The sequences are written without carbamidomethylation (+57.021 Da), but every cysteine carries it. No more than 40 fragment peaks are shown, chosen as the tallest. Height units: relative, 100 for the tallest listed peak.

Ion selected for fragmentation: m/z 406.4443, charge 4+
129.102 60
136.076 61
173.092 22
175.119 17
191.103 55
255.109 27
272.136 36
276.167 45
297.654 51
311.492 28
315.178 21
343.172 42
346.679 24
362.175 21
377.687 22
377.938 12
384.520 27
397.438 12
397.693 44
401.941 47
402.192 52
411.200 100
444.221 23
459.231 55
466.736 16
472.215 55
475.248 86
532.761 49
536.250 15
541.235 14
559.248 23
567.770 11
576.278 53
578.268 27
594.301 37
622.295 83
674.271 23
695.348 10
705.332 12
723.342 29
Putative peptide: DRAESDKERMETR - 0.99
Modified residues: none; Calculated mass: 1621.7478 Da; Bond coverage: 11 of 12; Protein match: Protein PRRC2C-like (LOC113493000, A0A7E5VE28); Location: 499-511; Taxon: Trichoplusia ni; Order taken from the database: M10-E11
Identified fragments: 175.119 [y1], 255.109 [b2-NH3], 272.136 [b2], 276.167 [y2], 315.178 [a3], 343.172 [b3], 346.679 [y5^2], 377.687 [y12^4], 377.938 [y12^4 iso1], 384.520 [y9^3], 401.941 [p-H2O^4], 402.192 [p-H2O^4 iso1], 411.200 [y6^2], 444.221 [a4], 466.736 [y7-NH3^2], 472.215 [b4], 475.248 [y7^2], 532.761 [y8^2], 536.250 [y4], 541.235 [b5-H2O], 559.248 [b5], 567.770 [y9-NH3^2], 576.278 [y9^2], 674.271 [b6]

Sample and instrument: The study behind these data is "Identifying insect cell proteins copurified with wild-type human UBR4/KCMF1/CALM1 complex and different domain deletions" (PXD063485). Sample source (organism): Trichoplusia ni. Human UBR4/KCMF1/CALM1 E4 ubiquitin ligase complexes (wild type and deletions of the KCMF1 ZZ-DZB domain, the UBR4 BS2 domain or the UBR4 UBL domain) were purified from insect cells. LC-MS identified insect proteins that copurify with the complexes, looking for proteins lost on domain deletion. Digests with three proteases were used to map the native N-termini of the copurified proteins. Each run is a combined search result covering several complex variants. Experimental condition: strain: High Five cells; material: purified recombinant human UBR4/KCMF1/CALM1 complex with copurified insect proteins; extract: HisTrap affinity and size-exclusion purification. The proteins were cleaved with Asp-N. These are HCD spectra acquired on Orbitrap Exploris 480.